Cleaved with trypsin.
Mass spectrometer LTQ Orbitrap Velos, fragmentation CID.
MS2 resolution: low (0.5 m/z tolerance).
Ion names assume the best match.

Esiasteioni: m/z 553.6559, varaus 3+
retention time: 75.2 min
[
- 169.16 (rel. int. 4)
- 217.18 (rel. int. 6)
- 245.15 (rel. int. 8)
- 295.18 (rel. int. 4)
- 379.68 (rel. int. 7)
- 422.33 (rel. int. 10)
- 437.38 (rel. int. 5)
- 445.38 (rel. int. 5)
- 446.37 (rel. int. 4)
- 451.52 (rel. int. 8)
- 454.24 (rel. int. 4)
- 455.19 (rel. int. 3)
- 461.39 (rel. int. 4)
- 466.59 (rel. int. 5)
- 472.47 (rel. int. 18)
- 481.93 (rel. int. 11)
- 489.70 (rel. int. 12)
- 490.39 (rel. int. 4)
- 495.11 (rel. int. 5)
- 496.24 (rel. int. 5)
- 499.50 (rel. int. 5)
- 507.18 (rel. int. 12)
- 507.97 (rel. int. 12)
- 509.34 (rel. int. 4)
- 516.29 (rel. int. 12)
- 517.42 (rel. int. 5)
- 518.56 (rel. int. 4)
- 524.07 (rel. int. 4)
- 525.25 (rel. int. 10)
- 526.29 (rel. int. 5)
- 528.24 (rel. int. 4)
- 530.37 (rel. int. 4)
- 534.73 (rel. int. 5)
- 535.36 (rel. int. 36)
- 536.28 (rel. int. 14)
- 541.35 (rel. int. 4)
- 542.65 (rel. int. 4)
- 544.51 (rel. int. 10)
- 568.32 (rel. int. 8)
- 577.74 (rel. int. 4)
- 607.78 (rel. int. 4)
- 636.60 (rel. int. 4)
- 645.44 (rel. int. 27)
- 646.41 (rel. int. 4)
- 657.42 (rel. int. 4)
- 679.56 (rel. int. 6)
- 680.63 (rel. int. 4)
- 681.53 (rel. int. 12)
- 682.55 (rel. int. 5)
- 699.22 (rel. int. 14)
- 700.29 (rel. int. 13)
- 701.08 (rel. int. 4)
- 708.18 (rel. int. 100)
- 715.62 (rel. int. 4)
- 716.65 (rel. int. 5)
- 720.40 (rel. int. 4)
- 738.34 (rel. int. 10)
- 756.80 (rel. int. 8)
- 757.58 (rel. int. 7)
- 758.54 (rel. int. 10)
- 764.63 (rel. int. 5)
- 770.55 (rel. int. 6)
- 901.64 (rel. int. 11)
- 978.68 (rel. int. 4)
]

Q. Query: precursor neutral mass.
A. Neutral mass = 3 × (m/z − 1.00728) = 1657.946 Da.

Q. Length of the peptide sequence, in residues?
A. Residues: 15.

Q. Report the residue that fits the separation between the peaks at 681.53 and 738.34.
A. The spacing of 56.81 matches glycine (G), whose residue mass is 57.02.

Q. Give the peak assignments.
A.
217.18	a2
245.15	b2
437.38	b4-H2O
445.38	y4
461.39	y8^2
489.70	y9^2
507.97	b9^2
516.29	y5
517.42	y5 iso1
568.32	b5
645.44	y6
646.41	y6 iso1
681.53	b6
682.55	b6 iso1
699.22	y13-H2O^2
708.18	y13^2
738.34	b7
756.80	b14^2
758.54	y7
901.64	b8
978.68	y9

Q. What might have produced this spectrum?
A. LMPIIIGYLEANAIK [high]

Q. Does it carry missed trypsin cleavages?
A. There are none.

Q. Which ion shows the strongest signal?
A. Identity of m/z 708.18: y13^2 - the last 13 residues (PIIIGYLEANAIK), charge 2+.

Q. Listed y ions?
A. y4, y5, y6, y7, y8, y9 and y13.

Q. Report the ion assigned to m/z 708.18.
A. The peak at m/z 708.18 belongs to y13^2, i.e. the last 13 residues (PIIIGYLEANAIK), charge 2+.